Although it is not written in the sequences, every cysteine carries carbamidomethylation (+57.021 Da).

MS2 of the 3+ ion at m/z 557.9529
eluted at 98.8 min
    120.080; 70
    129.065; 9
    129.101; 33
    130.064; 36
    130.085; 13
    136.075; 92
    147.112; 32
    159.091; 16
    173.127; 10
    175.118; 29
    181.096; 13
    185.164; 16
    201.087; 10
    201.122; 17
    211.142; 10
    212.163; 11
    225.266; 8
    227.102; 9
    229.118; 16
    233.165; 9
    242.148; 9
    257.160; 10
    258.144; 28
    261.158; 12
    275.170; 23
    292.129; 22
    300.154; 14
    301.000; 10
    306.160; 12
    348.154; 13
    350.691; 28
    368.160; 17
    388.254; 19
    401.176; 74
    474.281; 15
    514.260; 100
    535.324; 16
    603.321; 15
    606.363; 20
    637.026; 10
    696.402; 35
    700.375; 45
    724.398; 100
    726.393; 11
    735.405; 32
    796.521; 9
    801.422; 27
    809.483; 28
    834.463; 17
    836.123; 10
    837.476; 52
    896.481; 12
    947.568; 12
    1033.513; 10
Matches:
1. YQYGFVLTPEWLR, near certain, 99%
Modifications: none
Chemical formula: C82H114N18O20
Calculated mass: 1670.8457 Da
Precursor mass error: -5.3 ppm
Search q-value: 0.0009
Species: Nitrospira moscoviensis
Residues the ladder does not order: Y1-Q2, Y3-L7, W11-L12
Peak identities:
175.118,y1
474.281,y3
603.321,y4
700.375,y5
350.691,y5²⁺
801.422,y6
292.129,b2
368.160,internal YGF
120.080,Imm-F
136.075,Imm-Y
159.091,Imm-W
Likely also present: REDIPLLVEAFLQK/3 at m/z 557.65, with y1 147.112, y2 275.170, y3 388.254, b3 401.176, b4 514.260, y4 535.324, y5 606.363, b6 724.398, y6 735.405, b7 837.476

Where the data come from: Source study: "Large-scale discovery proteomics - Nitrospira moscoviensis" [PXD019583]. This one is from Nitrospira moscoviensis. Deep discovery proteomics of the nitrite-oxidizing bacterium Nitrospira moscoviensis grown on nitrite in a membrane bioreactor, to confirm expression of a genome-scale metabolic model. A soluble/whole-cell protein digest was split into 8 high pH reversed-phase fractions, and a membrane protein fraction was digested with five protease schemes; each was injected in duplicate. Sample conditions: run type: fraction series; strain: M-1; genome: NZ_CP011801.1; material: cells; medium: NOB mineral salts medium with nitrite; setting: membrane bioreactor, steady state; extract: soluble protein fraction, high pH reversed-phase fractionated; fraction: high pH fraction 6. The peptides come from proteins digested with trypsin. The experiment used Q Exactive as its mass spectrometer.